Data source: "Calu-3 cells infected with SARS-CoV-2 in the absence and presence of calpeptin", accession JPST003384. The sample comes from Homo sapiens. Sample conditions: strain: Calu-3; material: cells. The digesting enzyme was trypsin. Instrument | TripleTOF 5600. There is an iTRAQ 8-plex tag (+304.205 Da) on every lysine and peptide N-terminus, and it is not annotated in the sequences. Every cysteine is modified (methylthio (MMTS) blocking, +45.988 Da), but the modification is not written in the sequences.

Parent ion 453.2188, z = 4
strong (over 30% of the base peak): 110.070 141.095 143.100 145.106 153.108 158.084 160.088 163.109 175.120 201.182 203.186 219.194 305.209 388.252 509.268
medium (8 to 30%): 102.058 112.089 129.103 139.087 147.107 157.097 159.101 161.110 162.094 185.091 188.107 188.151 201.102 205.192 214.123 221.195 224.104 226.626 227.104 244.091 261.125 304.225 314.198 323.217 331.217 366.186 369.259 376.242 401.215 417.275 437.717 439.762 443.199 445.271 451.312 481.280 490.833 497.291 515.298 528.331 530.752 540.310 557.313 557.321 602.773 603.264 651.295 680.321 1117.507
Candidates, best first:
1. M(+15.99)GPSGGEGMEPERR (confidence 90%)
Formula: C65[13C]7H120N23[15N]O26S2
Calculated monoisotopic mass: 1808.8452 Da
Mass error: +0.5 ppm
Share of listed intensity explained: 17%
Cleavages seen: 8 of 13
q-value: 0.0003
From protein: LIM and SH3 domain protein 1 (LASP1, Q14847)
Annotation:
175.120 y1 +R
331.217 y2 +R
557.313 y4 +PE
437.717 y7++ +GME
530.752 y9++ +GE
1117.507 y10 +G
602.773 y11++ +S
651.295 y12++ +P
509.268 b2 +M(+15.99)G
314.198 y2-NH3
445.271 b2-CH4SO
481.280 a2
112.089 R-NH3 immonium